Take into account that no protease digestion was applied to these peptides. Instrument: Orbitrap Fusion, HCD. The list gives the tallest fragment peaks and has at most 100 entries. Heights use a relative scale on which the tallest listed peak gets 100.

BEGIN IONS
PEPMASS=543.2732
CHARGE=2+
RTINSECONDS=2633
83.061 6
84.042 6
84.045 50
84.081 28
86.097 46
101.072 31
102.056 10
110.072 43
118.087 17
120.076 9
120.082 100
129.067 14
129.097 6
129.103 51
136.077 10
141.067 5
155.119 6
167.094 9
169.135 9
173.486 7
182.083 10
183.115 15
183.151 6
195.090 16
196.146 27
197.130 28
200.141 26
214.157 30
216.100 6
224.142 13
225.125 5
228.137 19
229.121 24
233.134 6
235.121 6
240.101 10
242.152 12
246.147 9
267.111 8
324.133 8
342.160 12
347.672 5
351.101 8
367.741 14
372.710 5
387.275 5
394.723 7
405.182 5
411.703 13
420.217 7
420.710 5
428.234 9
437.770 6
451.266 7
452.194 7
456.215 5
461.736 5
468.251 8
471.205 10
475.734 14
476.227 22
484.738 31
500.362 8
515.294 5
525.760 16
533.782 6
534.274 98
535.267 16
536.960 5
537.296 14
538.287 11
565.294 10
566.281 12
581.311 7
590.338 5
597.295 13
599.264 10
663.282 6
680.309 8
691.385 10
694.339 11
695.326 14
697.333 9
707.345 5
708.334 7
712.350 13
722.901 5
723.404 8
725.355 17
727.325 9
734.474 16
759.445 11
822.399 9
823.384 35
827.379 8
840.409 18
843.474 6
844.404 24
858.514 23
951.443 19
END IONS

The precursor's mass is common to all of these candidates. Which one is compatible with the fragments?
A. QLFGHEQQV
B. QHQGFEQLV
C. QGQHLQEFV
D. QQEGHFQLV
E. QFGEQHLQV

Option: A; peptide: QLFGHEQQV.

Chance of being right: 99%
Fragment ions:
84.045 → imm(E-H2O)
86.097 → imm(L/I)
101.072 → a1+
102.056 → imm(E)
110.072 → imm(H)
118.087 → y1+
120.082 → imm(F)
167.094 → internal GH-CO
195.090 → internal GH
214.157 → a2+
224.142 → b2-H2O+
225.125 → b2-NH3+
228.137 → y2-H2O+
229.121 → y2-NH3+
242.152 → b2+
246.147 → y2+
267.111 → internal HE
324.133 → internal GHE
342.160 → internal FGH
347.672 → b6-H2O++
411.703 → b7-H2O++
420.710 → b7++
428.234 → b4-H2O+
452.194 → internal GHEQ
471.205 → internal FGHE
475.734 → b8-H2O++
476.227 → b8-NH3++
484.738 → b8++
534.274 → p-H2O++
565.294 → b5-H2O+
566.281 → b5-NH3+
680.309 → y6-NH3+
694.339 → b6-H2O+
695.326 → b6-NH3+
697.333 → y6+
712.350 → b6+
822.399 → b7-H2O+
823.384 → b7-NH3+
827.379 → y7-NH3+
840.409 → b7+
844.404 → y7+
951.443 → b8-NH3+